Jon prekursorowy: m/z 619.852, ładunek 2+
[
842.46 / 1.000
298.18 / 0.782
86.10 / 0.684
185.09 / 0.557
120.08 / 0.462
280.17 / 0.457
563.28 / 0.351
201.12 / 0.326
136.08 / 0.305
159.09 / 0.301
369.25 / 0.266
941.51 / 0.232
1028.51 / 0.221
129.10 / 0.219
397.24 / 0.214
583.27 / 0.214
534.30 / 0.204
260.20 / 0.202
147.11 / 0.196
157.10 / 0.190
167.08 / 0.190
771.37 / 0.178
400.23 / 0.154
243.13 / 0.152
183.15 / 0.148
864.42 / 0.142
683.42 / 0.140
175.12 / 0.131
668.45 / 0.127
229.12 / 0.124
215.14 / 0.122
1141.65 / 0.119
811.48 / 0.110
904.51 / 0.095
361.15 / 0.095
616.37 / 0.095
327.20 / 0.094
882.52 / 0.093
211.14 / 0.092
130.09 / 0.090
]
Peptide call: PSIVPEALGDIK
Match confidence: almost certain
PTMs: none
Formula: C56H95N13O18
Monoisotopic mass: 1237.6918 Da
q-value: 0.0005
Protein match: Pyrroline-5-carboxylate reductase (PSYICH_LOCUS8527, A0A9P0GCL4)
Precursor neutral mass: 1237.689 Da
Order not shown by the fragments: P5-E6, A7-D10
Matched peaks:
- immonium L/I, 86.10
- y1-H2O, 129.10
- y1-NH3, 130.09
- y1, 147.11
- a2, 157.10
- b2-H2O, 167.08
- b2, 185.09
- internal SI, 201.12
- internal DI, 229.12
- y2, 260.20
- b3-H2O, 280.17
- b3, 298.18
- a4, 369.25
- b4, 397.24
- internal PEALGD, 583.27
- y6, 616.37
- y8, 842.46
- y11, 1141.65

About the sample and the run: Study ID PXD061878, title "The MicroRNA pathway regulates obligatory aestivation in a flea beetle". The sample derives from Psylliodes chrysocephalus. Sample details: material: whole body, adult females (pool of 4). Peptides were generated by digestion with trypsin. Spectra were acquired by HCD fragmentation; the instrument was Q Exactive.